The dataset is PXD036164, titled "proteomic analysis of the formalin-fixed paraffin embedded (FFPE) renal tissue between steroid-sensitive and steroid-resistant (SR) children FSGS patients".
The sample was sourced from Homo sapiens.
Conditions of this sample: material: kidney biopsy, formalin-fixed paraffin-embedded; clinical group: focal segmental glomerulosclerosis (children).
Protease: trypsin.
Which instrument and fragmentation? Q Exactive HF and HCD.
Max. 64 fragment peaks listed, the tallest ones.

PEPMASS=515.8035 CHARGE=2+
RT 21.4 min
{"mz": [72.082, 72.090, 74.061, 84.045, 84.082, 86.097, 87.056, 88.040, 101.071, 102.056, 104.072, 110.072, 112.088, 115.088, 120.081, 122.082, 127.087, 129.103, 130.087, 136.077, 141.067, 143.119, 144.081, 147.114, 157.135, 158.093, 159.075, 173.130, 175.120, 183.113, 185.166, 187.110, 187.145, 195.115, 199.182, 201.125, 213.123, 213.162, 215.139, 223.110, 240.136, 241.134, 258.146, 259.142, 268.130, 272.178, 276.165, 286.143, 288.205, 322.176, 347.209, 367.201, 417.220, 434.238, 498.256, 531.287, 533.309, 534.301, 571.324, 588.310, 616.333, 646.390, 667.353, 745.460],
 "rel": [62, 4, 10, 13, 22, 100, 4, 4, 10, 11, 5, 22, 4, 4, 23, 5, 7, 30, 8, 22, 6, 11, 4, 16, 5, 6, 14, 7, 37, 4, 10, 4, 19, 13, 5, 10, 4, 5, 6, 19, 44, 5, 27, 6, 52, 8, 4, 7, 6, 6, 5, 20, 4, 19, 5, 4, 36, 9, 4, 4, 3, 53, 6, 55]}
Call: [+57.0215]-EVVIVSATR (prob. 0.30); E[+57.0215]VVIVSATR (prob. 0.30); something unlisted (prob. 0.40)
Same sequence; the site is what is uncertain.
Fragment ions for the leading candidate: 72.08 (imm V); 74.06 (imm T); 84.05 (imm E-H2O); 86.10 (imm L/I); 102.06 (imm E); 112.09 (imm R-NH3); 158.09 (y1-NH3); 159.08 (a1); 175.12 (y1); 185.17 (internal VI-CO); 187.11 (internal VS); 213.16 (internal VI); 258.15 (a2); 259.14 (y2-NH3); 268.13 (b2-H2O); 276.17 (y2); 286.14 (b2); 347.21 (y3); 367.20 (b3-H2O); 434.24 (y4); 533.31 (y5); 646.39 (y6); 745.46 (y7)